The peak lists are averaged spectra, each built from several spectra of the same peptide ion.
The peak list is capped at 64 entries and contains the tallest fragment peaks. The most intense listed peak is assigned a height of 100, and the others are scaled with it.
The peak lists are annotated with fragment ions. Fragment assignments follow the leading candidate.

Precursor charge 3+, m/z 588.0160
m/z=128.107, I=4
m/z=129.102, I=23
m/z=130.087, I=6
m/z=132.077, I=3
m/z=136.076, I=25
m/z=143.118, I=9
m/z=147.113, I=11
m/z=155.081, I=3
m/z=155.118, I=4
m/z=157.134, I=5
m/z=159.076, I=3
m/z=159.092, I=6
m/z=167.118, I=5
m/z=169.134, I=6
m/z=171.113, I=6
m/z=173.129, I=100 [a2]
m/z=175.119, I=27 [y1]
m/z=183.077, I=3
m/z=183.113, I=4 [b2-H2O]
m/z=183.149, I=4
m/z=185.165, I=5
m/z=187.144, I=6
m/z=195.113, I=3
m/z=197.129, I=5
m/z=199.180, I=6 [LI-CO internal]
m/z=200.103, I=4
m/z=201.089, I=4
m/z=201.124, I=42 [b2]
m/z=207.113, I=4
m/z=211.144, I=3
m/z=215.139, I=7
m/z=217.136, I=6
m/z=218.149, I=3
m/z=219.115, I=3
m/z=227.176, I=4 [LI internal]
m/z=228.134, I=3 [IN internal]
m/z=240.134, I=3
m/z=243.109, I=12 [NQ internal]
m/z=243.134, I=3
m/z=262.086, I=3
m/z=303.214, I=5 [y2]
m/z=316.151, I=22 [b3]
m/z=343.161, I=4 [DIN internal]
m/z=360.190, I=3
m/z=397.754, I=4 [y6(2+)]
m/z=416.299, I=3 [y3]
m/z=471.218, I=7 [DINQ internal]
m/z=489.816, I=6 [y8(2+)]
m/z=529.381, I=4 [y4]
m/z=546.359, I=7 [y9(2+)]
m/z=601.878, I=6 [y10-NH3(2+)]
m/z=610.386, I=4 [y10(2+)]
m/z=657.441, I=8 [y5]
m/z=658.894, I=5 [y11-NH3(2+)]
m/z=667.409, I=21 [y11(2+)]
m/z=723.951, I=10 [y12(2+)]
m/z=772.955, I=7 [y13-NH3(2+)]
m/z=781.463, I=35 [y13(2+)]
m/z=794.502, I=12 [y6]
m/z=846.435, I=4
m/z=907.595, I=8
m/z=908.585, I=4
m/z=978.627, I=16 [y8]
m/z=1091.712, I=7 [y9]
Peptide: SLDINQIALHQLIKR (near certain)
Mods: none | Elemental formula: C78H136N24O22 | Protein: Nucleoid-associated protein YejK (yejK, P33920) | Position in protein: 2-16 | Residues the ladder does not order: S1-L2, A8-L9

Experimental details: Source species: Escherichia coli. Acquired with HCD fragmentation.